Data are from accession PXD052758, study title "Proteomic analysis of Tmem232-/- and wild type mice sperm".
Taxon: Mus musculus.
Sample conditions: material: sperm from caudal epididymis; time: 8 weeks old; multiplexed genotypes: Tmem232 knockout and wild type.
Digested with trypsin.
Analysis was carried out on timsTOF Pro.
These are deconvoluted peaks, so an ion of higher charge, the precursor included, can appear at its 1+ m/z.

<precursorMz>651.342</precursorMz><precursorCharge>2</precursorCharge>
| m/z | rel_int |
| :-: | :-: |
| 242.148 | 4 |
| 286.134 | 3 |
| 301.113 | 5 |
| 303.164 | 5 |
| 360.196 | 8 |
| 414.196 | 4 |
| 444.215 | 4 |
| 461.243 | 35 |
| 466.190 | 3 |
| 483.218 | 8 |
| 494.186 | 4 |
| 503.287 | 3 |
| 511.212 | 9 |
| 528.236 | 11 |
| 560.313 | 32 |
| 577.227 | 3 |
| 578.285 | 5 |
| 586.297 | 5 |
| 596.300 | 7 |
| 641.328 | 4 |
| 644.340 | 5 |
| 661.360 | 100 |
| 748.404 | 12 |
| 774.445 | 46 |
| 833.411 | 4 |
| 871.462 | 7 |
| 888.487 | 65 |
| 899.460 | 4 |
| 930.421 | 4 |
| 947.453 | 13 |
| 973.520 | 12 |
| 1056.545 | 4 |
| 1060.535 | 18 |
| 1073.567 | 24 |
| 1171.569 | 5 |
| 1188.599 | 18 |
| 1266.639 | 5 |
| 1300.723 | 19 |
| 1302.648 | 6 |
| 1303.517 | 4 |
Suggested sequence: IDGQNLTVTGQR (confident)
Elemental formula: C53H92N18O20
Share of listed intensity explained: 74%
Bonds covered: 9 of 11
Species: Mus musculus
Annotation: 360.196: y3; 461.243: y4; 560.313: y5; 661.360: y6; 774.445: y7; 888.487: y8; 1073.567: y10; 1188.599: y11; 286.134: b3; 414.196: b4; 528.236: b5; 641.328: b6; 444.215: y4-NH3; 644.340: y6-NH3; 871.462: y8-NH3; 1056.545: y10-NH3; 1171.569: y11-NH3; 586.297: y11-NH3^2+; 511.212: b5-NH3; 301.113: internal-DGQ